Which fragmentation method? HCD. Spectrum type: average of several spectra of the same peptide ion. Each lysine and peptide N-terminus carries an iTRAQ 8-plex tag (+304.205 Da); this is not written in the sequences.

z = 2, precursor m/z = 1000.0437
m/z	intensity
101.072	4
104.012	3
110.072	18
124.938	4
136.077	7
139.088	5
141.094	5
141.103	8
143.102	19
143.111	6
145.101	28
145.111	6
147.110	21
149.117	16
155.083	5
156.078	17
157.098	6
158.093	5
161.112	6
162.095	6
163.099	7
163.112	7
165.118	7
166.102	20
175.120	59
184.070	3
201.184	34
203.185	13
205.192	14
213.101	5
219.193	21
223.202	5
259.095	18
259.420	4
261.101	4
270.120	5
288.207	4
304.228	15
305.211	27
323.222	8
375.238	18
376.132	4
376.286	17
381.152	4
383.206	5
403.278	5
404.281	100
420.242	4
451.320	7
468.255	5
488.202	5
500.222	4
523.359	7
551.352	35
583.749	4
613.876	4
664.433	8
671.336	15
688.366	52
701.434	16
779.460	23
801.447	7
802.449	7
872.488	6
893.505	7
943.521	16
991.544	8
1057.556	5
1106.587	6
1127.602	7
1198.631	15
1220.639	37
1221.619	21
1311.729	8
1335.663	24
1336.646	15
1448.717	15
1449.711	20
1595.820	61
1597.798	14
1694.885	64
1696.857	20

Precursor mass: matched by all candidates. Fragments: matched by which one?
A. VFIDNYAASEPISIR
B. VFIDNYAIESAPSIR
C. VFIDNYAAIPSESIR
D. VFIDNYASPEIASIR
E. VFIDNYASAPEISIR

Candidate C, VFIDNYAAIPSESIR. b and y ions that find a matching peak: 18 for A, 16 for B, 20 for C, 17 for D and 16 for E.

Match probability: 99%
What each peak is: 136.077 (Imm-Y) | 158.093 (y1-NH3) | 175.120 (y1) | 288.207 (y2) | 305.211 (intact tag) | 375.238 (y3) | 376.286 (a1) | 404.281 (b1) | 523.359 (a2) | 551.352 (b2) | 664.433 (b3) | 671.336 (y6-NH3) | 688.366 (y6) | 779.460 (b4) | 801.447 (y7) | 872.488 (y8) | 893.505 (b5) | 943.521 (y9) | 991.544 (p-NH3(2+)) | 1106.587 (y10) | 1127.602 (b7) | 1198.631 (b8) | 1220.639 (y11) | 1311.729 (b9) | 1335.663 (y12) | 1336.646 (y12 iso1) | 1448.717 (y13) | 1449.711 (y13 iso1) | 1595.820 (y14) | 1694.885 (b13-NH3)